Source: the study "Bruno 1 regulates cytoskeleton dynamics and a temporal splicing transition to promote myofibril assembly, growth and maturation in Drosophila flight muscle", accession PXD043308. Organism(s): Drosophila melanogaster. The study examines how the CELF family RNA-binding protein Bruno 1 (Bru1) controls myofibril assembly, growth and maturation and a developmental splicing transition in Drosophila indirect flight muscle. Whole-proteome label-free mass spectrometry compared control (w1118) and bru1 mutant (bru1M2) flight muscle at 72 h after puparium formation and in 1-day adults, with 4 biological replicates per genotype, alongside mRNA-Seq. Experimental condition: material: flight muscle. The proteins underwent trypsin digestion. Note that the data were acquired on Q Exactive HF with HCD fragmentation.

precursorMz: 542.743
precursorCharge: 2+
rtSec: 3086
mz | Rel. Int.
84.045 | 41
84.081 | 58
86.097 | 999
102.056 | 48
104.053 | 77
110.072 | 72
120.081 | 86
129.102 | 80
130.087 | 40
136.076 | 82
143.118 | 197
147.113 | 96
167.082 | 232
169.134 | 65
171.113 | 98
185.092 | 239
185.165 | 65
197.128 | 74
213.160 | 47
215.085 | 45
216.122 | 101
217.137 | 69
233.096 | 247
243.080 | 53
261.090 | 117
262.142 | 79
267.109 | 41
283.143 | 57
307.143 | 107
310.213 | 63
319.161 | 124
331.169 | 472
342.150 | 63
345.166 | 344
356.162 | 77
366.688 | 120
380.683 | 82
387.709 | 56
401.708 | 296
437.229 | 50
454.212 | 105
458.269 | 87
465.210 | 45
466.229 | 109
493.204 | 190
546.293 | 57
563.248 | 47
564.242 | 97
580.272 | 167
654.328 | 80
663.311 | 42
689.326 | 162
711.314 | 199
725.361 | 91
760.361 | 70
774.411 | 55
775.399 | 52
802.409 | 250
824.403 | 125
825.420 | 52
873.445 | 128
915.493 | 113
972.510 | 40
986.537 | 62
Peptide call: EMLMNFGDK (secure)
Modified residues: none | Formula: C46H73N11O15S2 | Bond coverage: 7 of 8 | Residues whose order the peaks leave open: E1-M2
Fragment ions: 84.045 = immonium E-H2O, 84.081 = immonium K-NH3, 86.097 = immonium L/I, 102.056 = a1, 104.053 = immonium M, 120.081 = immonium F, 129.102 = y1-H2O, 130.087 = y1-NH3, 147.113 = y1, 233.096 = a2, 243.080 = b2-H2O, 261.090 = b2, 262.142 = y2, 319.161 = y3, 356.162 = y6++, 466.229 = y4, 563.248 = y5-NH3, 580.272 = y5, 711.314 = y6, 824.403 = y7